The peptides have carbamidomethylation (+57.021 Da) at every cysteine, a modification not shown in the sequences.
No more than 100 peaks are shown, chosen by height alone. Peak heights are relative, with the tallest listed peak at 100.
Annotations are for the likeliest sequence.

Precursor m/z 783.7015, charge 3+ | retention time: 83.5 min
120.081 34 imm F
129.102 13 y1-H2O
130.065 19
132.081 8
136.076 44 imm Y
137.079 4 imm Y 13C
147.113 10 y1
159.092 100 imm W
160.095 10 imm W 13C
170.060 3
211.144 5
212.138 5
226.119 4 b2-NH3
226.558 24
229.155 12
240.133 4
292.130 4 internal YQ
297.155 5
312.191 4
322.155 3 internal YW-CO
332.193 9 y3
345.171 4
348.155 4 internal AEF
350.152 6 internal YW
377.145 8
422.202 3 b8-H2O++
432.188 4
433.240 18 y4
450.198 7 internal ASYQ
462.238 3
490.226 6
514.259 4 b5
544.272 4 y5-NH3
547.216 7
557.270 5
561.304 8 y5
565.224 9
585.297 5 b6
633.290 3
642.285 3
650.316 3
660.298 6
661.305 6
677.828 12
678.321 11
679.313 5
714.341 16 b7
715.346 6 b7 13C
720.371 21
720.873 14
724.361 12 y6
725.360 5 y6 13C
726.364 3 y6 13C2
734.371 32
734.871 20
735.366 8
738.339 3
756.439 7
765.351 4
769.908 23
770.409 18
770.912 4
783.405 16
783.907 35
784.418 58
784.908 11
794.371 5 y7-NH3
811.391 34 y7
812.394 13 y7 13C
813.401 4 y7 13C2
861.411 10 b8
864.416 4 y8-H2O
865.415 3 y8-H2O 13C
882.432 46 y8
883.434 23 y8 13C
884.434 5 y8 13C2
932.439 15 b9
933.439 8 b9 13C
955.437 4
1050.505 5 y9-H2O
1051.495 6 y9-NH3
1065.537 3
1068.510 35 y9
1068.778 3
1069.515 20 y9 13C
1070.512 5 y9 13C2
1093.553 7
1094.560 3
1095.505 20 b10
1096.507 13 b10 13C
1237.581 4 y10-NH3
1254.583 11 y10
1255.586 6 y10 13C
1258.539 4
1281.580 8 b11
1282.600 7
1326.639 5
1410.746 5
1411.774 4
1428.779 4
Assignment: NKEAAAEFAYWWASYQTGQK
Confidence: confident, 99%
Competing matches: none
Mods: none | Monoisotopic mass: 2348.0862 Da | Backbone bonds with an ion: 14 of 19 | Protein: Carbohydrate ABC transporter substrate-binding protein, CUT1 family (Ferpe_1239, H9UCT4) | Position in protein: 321-340 | Protein's organism: Fervidobacterium pennivorans

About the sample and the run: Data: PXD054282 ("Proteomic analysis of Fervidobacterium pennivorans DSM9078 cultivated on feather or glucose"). Species: Fervidobacterium pennivorans DSM 9078. The sample: strain: DSM 9078; genome: CP003260. The proteins had been digested by trypsin. The instrument in this experiment was Orbitrap Exploris 480.